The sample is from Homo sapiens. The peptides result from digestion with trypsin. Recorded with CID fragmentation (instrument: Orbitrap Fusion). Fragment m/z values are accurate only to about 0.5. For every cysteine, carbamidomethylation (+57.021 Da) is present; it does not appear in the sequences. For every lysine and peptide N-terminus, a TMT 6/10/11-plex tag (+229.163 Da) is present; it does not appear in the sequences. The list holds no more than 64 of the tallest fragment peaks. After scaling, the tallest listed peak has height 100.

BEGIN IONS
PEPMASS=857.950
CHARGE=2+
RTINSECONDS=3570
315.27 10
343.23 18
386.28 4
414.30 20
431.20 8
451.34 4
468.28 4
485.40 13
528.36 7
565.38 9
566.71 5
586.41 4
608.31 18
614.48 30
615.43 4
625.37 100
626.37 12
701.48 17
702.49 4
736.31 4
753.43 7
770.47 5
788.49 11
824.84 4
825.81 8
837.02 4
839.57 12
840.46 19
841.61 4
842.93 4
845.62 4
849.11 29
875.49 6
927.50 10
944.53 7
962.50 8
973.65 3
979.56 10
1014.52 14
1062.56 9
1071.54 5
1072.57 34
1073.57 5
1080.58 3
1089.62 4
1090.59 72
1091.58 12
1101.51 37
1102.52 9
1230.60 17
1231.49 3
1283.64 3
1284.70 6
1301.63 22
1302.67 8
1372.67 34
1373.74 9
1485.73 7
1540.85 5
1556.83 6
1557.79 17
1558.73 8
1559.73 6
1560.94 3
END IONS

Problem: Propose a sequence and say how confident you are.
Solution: LAAESSSSQPPQQR 99%

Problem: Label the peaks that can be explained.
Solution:
625.37,y5
1090.59,b9
1101.51,y10
1372.67,y13
1072.57,b9-H2O
614.48,b4
849.11,precursor-H2O 2+
1301.63,y12
414.30,b2
840.46,y7
608.31,y5-NH3
343.23,b1
701.48,b5
1230.60,y11
1014.52,y9
485.40,b3
626.37,y5 isotope
1091.58,b9 isotope
788.49,b6
927.50,y8
315.27,a1
1373.74,y13 isotope
1102.52,y10 isotope
1062.56,a9
1302.67,y12 isotope
962.50,b8
431.20,y3
944.53,b8-H2O
528.36,y4
753.43,y6
875.49,b7
1284.70,b11
1540.85,b13
770.47,b6-H2O
702.49,b5 isotope
615.43,b4 isotope
586.41,a4
841.61,y7 isotope
736.31,y6-NH3
386.28,a2
1231.49,y11 isotope
1283.64,y12-H2O

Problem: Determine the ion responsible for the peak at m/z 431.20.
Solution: The identity of the m/z 431.20 peak is y3: the last 3 residues (QQR), charge 1+.